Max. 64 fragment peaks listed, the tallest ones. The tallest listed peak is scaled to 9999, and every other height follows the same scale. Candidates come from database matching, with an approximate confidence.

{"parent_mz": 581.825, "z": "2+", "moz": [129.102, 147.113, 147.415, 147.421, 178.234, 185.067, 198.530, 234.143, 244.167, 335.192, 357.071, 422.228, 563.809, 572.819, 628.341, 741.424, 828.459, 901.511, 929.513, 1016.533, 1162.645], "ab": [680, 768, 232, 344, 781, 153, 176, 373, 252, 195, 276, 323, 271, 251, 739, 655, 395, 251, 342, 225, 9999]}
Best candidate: SRDVGILSTSK
Confidence: 0.99
Lower-ranked matches: none found
Modified residues: none
Elemental formula: C48H87N15O18
Calculated monoisotopic mass: 1161.6354 Da
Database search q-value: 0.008
Neutral mass: 1161.635 Da
Fragment assignments: 147.113: y1 +K; 234.143: y2 +S; 335.192: y3 +T; 422.228: y4 +S; 628.341: b6; 741.424: b7 +L; 828.459: b8 +S; 929.513: b9 +T; 1016.533: b10 +S; 129.102: y1-H2O; 901.511: y9-H2O; 572.819: precursor-H2O^2; 1162.645: precursor

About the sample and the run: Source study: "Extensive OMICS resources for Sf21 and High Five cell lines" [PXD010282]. Organisms in this study: Spodoptera frugiperda and Trichoplusia ni. Experimental condition: strain: High Five; material: cells; extract: tryptic peptides, high pH reversed-phase prefractionated; method: MaxQuant Andromeda peak list, HCD FTMS. Peptides were generated by digestion with trypsin. Fragments with a clear isotope pattern were recalculated as singly charged ions.